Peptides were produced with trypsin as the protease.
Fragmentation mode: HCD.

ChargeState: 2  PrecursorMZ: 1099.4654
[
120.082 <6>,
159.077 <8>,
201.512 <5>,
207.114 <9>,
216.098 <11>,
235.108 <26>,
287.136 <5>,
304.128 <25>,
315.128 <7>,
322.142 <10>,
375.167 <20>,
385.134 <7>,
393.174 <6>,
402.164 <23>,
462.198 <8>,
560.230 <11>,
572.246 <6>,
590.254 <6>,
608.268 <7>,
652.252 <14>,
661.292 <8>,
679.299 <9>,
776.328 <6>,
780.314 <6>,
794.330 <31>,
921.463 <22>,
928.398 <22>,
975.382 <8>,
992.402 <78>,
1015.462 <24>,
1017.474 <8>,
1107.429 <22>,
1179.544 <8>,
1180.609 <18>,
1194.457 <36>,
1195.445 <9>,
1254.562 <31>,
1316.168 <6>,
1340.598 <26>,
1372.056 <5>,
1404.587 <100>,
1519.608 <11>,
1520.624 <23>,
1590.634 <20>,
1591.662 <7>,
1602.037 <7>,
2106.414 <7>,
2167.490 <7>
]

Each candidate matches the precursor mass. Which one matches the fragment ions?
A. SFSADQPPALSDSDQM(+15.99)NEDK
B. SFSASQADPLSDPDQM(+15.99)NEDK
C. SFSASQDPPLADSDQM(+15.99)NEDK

Result: B, SFSASQADPLSDPDQM(+15.99)NEDK. b and y ions matched to peaks: 5 for A, 14 for B and 7 for C.

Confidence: 99%
Peak labels: 120.082 = imm(F), 159.077 = internal SA, 207.114 = a2, 216.098 = internal SQ, 235.108 = b2, 287.136 = internal ASQ, 304.128 = b3-H2O, 315.128 = internal QAD, 322.142 = b3, 375.167 = b4-H2O, 393.174 = b4, 462.198 = b5-H2O, 590.254 = b6-H2O, 608.268 = b6, 652.252 = y5, 661.292 = b7-H2O, 679.299 = b7, 776.328 = b8-H2O, 780.314 = y6, 794.330 = b8, 928.398 = y8-CH4SO, 975.382 = y8-NH3, 992.402 = y8, 1107.429 = y9, 1194.457 = y10, 1340.598 = y12-CH4SO, 1404.587 = y12, 1519.608 = y13, 1590.634 = y14